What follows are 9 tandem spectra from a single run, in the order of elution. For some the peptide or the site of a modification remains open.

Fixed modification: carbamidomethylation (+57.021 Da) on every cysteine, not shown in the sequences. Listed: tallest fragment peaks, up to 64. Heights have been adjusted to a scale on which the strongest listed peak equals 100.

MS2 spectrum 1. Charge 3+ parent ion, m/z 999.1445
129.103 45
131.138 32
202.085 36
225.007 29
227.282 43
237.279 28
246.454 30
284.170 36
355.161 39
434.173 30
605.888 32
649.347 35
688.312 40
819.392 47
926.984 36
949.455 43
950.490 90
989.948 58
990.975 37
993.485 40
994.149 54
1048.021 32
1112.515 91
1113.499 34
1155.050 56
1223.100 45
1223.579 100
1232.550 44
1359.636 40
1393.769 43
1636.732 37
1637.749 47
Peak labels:
| m/z | ion |
|---|---|
| 284.170 | y2 +HK |
| 649.347 | y5 +DIH |
| 949.455 | y8 +GQN[+0.9840] |
| 1112.515 | y9 +Y |
| 1048.021 | y19++ |
| 1223.100 | y23++ |
| 202.085 | b2 +NS |
| 688.312 | b6 |
| 1359.636 | b14 |
| 129.103 | y1-H2O |
| 434.173 | b4-H2O |
| 993.485 | prec-NH3+++ |
Best hit: NSSYVHGGVDASGKPQEAVYGQN[+0.9840]DIHHK
Reliability: medium
Next best: NSSYVHGGVDASGKPQEAVYGQ[+0.9840]NDIHHK - very low

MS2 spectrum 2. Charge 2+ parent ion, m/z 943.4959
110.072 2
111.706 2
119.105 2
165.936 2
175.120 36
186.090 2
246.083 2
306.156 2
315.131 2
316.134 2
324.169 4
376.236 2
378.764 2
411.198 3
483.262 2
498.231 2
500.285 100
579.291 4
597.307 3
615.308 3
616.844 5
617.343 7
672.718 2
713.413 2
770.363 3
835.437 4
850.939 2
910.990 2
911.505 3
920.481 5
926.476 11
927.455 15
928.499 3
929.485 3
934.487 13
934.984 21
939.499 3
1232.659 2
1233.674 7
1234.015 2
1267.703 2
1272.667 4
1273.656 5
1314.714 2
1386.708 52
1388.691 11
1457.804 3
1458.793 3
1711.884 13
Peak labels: none made
Best hit: no confident match

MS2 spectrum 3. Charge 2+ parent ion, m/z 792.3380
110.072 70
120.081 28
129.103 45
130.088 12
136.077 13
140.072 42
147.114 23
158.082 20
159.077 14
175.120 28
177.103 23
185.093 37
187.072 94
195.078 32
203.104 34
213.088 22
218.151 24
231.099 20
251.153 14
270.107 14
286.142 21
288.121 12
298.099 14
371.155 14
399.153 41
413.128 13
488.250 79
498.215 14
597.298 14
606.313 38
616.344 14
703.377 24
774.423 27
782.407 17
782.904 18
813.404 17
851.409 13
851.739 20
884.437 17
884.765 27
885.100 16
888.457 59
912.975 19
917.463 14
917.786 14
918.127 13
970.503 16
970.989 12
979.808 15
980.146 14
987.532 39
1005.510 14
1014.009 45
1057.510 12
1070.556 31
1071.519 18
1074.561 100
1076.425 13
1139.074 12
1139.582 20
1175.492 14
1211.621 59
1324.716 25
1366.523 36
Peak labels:
| m/z | ion |
|---|---|
| 147.114 | y1 +K |
| 218.151 | y2 +A |
| 1076.425 | y9 |
| 1175.492 | y10 +V |
| 1366.523 | b12 |
| 129.103 | y1-H2O |
| 130.088 | y1-NH3 |
| 399.153 | y7-NH3++ |
| 177.103 | a2 |
| 120.081 | immonium F |
Best hit: GFGFVDFNSEEDAK with a sodium ion in place of a proton (+21.982 Da) (unlocalised)
Reliability: low

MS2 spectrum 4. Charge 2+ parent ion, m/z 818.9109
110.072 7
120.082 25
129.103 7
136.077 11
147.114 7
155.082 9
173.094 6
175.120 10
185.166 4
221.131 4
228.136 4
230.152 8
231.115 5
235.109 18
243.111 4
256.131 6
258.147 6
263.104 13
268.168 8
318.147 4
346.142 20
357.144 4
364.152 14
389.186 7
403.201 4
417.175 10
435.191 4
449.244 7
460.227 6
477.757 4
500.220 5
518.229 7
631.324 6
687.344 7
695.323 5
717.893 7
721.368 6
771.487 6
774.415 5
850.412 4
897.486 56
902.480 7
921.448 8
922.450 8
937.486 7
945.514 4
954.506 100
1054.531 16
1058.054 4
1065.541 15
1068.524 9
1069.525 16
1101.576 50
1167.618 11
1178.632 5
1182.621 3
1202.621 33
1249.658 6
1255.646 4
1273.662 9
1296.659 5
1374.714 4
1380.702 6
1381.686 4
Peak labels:
| m/z | ion |
|---|---|
| 175.120 | y1 +R |
| 687.344 | y6 |
| 897.486 | y8 +PL |
| 449.244 | y8++ |
| 954.506 | y9 +G |
| 477.757 | y9++ |
| 1101.576 | y10 +F |
| 1202.621 | y11 +T |
| 1273.662 | y12 +A |
| 1374.714 | y13 +T |
| 263.104 | b2 +DF |
| 364.152 | b3 +T |
| 435.191 | b4 +A |
| 937.486 | y9-NH3 |
| 1255.646 | y12-H2O |
| 346.142 | b3-H2O |
| 417.175 | b4-H2O |
| 518.229 | b5-H2O |
| 235.109 | a2 |
| 155.082 | int(GP) |
| 173.094 | int(TA) |
| 228.136 | int(LN) |
| 268.168 | int(GPL) |
| 403.201 | int(TFGP) |
| 120.082 | immonium F |
Best hit: DFTATFGPLD[-18.0106]SLNTR
Reliability: low
Next best: DFTATFGPLDSLNT[-18.0106]R - very low; DFTATFGPLDS[-18.0106]LNTR - very low

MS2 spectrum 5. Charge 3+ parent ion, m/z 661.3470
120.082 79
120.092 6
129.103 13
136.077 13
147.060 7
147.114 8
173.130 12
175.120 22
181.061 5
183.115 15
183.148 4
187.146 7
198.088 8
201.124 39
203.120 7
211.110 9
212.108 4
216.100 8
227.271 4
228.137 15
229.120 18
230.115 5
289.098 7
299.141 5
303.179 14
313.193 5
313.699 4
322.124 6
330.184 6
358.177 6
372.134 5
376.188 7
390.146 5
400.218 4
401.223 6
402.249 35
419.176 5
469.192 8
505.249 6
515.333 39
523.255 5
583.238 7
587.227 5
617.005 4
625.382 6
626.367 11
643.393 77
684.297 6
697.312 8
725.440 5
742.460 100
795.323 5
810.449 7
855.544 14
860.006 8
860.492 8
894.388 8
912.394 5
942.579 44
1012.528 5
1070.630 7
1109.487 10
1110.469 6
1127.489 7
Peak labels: none made
Best hit: unknown

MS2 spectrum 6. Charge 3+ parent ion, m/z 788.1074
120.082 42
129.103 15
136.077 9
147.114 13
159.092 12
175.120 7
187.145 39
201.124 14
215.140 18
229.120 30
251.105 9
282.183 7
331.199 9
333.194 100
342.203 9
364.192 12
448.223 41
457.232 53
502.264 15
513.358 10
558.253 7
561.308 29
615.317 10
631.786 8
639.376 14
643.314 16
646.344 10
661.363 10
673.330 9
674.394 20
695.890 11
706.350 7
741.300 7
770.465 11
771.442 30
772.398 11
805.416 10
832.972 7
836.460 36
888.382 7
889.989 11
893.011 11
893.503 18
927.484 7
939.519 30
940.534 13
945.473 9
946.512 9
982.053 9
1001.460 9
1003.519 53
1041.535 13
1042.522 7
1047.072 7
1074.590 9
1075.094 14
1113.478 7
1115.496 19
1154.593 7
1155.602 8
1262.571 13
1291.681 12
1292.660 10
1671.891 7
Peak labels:
| m/z | ion |
|---|---|
| 175.120 | y1 +R |
| 661.363 | y5 |
| 927.484 | y7 +HQ[+0.9840] |
| 1041.535 | y8 +N |
| 1154.593 | y9 +I |
| 1291.681 | y10 +H |
| 646.344 | y10++ |
| 1671.891 | y14 |
| 836.460 | y14++ |
| 893.011 | y15++ +L |
| 1074.590 | y18++ +SYL |
| 215.140 | b2 +TL |
| 772.398 | y6-H2O |
| 940.534 | y16-H2O++ |
| 187.145 | a2 |
| 282.183 | int(LPA) |
| 120.082 | immonium F |
| 136.077 | immonium Y |
| 1075.094 | y18++ iso1 |
| 1155.602 | y9 iso1 |
Best hit: TLSYLLPAIVHINHQ[+0.9840]PFLER
Reliability: medium
Next best: TLSYLLPAIVHIN[+0.9840]HQPFLER - very low

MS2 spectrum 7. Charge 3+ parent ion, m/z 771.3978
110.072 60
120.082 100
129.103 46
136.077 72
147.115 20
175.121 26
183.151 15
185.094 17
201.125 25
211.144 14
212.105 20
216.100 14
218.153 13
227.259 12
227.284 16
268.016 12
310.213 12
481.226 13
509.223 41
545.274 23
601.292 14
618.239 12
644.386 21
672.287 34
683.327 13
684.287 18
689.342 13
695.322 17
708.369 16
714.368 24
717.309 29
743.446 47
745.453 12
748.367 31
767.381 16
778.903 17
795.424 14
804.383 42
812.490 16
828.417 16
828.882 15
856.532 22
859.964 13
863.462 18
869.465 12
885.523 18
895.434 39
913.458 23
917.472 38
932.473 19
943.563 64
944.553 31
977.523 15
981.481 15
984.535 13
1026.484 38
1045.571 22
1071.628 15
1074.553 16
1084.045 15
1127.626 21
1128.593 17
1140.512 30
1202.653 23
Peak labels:
| m/z | ion |
|---|---|
| 175.121 | y1 +R |
| 644.386 | y5 |
| 743.446 | y6 +V |
| 856.532 | y7 +I |
| 943.563 | y8 +S |
| 1071.628 | y9 +Q |
| 601.292 | b5 |
| 748.367 | b6 +F |
| 895.434 | b7 +F |
| 1026.484 | b8 +M |
| 1140.512 | b9 +N |
| 120.082 | immonium F |
Best hit: SEREVFFMNTQSIVQLVQ[+0.9840]R
Reliability: low
Next best: SEREVFFMNTQSIVQ[+0.9840]LVQR - low

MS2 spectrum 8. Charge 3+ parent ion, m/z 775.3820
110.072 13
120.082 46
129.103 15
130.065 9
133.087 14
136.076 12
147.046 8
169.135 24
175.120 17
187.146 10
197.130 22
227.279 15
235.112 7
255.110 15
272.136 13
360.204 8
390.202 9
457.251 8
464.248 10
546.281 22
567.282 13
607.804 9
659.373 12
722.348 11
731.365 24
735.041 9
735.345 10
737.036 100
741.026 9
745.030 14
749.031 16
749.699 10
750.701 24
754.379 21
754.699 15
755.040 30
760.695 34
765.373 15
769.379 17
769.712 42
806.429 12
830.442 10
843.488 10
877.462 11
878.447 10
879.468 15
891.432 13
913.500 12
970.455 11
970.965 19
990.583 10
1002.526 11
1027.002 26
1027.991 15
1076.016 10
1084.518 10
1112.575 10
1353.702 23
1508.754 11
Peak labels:
| m/z | ion |
|---|---|
| 175.120 | y1 +R |
| 360.204 | y4 +AGG |
| 546.281 | y5 +W |
| 659.373 | y6 +L |
| 806.429 | y7 +F |
| 877.462 | y8 +A |
| 891.432 | y16++ |
| 970.455 | y18++ +SA |
| 1027.002 | y19++ +L |
| 737.036 | y20+++ +R |
| 272.136 | b2 +DR |
| 830.442 | b8 |
| 255.110 | b2-NH3 |
| 457.251 | b9-H2O++ |
| 769.379 | prec-H2O+++ |
| 769.712 | prec-NH3+++ |
| 120.082 | immonium F |
| 970.965 | y18++ iso1 |
Best hit: DRLSASSLTMESFAFLWAGGR, carrying a sodium ion in place of a proton (+21.982 Da) at an undetermined site
Reliability: fairly high

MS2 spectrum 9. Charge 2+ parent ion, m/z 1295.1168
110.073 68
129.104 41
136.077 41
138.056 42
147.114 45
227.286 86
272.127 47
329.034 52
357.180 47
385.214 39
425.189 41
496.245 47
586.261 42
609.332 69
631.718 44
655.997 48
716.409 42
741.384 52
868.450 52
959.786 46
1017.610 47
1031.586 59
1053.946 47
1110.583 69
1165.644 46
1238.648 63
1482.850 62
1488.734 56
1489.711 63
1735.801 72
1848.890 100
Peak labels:
| m/z | ion |
|---|---|
| 496.245 | y4 |
| 609.332 | y5 +L |
| 868.450 | y7 +MQ |
| 1110.583 | y9 +Q[+0.9840]L |
| 1489.711 | y12 +SYE |
| 1735.801 | y14 +DM |
| 1848.890 | y15 +L |
| 272.127 | b3 +GVD |
| 385.214 | b4 +L |
| 741.384 | b7 +DQL |
| 129.104 | a2 |
| 357.180 | int(LDQ) |
| 136.077 | immonium Y |
Best hit: GVDLDQLLDMSYEQ[+0.9840]LMQLYSAR
Reliability: medium

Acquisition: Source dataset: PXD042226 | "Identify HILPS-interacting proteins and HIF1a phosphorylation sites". In terms of species, the sample is from Homo sapiens. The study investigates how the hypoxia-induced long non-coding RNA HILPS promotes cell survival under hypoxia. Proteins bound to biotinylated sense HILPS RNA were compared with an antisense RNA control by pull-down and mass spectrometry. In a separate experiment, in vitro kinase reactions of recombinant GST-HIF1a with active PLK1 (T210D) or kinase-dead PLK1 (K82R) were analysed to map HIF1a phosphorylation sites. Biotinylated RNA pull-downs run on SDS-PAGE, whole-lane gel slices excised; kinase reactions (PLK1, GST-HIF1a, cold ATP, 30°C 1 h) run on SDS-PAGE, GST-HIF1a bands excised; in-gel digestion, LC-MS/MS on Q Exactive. The sample: material: RNA pull-down eluate; treatment: bait: biotinylated sense HILPS RNA. Peptides were produced with trypsin as the protease. Tandem mass spectra were obtained on Q Exactive by means of HCD fragmentation.